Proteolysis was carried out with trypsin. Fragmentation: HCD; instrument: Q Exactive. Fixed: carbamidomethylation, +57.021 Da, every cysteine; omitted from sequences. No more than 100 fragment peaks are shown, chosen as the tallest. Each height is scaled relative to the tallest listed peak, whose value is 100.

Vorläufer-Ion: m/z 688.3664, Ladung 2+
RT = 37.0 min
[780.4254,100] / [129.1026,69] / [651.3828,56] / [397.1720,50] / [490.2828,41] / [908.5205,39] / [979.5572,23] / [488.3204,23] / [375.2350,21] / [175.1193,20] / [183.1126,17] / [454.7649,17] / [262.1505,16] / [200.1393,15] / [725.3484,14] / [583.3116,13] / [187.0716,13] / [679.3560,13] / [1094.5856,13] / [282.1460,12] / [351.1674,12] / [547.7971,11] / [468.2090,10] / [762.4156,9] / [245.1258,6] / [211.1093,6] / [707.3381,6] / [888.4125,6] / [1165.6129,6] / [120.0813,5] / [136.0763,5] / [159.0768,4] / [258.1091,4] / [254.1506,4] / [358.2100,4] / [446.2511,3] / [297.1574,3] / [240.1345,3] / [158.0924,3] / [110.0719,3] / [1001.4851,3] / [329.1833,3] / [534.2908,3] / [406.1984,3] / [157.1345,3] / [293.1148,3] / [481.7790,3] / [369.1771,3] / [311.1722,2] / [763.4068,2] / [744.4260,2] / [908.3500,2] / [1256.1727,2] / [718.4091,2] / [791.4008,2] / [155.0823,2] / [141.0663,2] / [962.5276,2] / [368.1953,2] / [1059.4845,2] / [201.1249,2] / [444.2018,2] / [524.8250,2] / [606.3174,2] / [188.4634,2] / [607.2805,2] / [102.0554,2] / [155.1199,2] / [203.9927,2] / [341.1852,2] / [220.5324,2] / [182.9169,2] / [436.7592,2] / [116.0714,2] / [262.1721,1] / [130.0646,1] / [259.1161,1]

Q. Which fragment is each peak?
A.
175.12: y1
262.15: y2
375.24: y3
488.32: y4
651.38: y5
780.43: y6
908.52: y7
454.76: y7²⁺
979.56: y8
490.28: y8²⁺
1094.59: y9
547.80: y9²⁺
1165.61: y10
583.31: y10²⁺
211.11: b2
282.15: b3
397.17: b4
468.21: b5
725.35: b7
888.41: b8
1001.49: b9
158.09: y1-NH3
245.13: y2-NH3
358.21: y3-NH3
762.42: y6-H2O
763.41: y6-NH3
446.25: y7-NH3²⁺
962.53: y8-NH3
707.34: b7-H2O
183.11: a2
254.15: a3
369.18: a4
679.36: p-H2O²⁺
159.08: int(AD-CO)
187.07: int(AD)
200.14: int(AK)
201.12: int(LS)
258.11: int(ADA)
293.11: int(EY)
311.17: int(AKE-H2O)
329.18: int(AKE)
406.20: int(EYL)
534.29: int(KEYL)
102.06: imm E
136.08: imm Y

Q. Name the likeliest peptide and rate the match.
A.
1) (pyro)-QVADAKEYLLSR [very strong]

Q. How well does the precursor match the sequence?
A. The m/z should be 688.3644 in theory, so the error is +2.8 ppm.

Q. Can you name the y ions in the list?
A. y1, y2, y3, y4, y5, y6, y7, y8, y9 and y10.